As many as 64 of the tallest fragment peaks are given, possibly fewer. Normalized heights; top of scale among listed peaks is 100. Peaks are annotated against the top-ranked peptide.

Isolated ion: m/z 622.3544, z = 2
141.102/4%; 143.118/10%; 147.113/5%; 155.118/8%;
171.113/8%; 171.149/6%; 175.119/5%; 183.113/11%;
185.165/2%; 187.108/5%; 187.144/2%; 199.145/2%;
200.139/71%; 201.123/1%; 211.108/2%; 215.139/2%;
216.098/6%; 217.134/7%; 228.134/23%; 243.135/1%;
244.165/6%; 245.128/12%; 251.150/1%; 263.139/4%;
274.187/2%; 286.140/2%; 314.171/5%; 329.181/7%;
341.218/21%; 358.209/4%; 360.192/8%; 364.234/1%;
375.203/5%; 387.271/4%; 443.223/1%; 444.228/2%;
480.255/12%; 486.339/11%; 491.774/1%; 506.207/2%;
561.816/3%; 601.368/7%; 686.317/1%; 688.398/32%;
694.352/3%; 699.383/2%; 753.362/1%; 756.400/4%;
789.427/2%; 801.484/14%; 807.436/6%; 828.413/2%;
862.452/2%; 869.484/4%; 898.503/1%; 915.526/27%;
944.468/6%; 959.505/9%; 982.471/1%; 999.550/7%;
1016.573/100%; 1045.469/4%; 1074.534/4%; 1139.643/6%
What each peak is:
- 175.12: y1
- 274.19: y2
- 387.27: y3
- 486.34: y4
- 601.37: y5
- 688.40: y6
- 801.48: y7
- 915.53: y8
- 1016.57: y9
- 228.13: b2
- 329.18: b3
- 443.22: b4
- 898.50: y8-NH3
- 999.55: y9-NH3
- 211.11: b2-NH3
- 200.14: a2
- 183.11: internal LS-H2O
- 187.14: internal IT-CO
- 201.12: internal LS
- 215.14: internal IT
- 216.10: internal TN
Candidates, best first:
  NITNLSDVIVR, 0.99
Modified residues: none
Molecular formula: C53H94N16O18
Monoisotopic mass: 1242.6932 Da
Precursor error: +0.8 ppm
Explained intensity: 62%
Bond coverage: 9 of 10
From protein: Glutamate rich 1 (Erich1, E9PY43)
Protein positions: 122-132
Protein's organism: Mus musculus
Order taken from the database: N1-I2

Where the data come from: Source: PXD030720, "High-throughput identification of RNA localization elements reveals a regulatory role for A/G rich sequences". Species of origin: Mus musculus. The study identifies RNA sequence elements in mouse 3′ UTRs that direct transcripts to neurites, using a massively parallel reporter assay in neuronal cell lines. Proteins binding the identified localization elements were found by pull-down with desthiobiotinylated RNA probes from lysates of differentiated CAD or N2a cells, followed by LC-MS/MS. Sample details: material: RNA pull-down eluate from differentiated neuronal cell lysate; extract: desthiobiotinylated RNA affinity purification. The proteins had been digested by trypsin. Measurements were performed with Q Exactive HF as the instrument. The software merged each recognised isotope cluster into one peak at charge 1.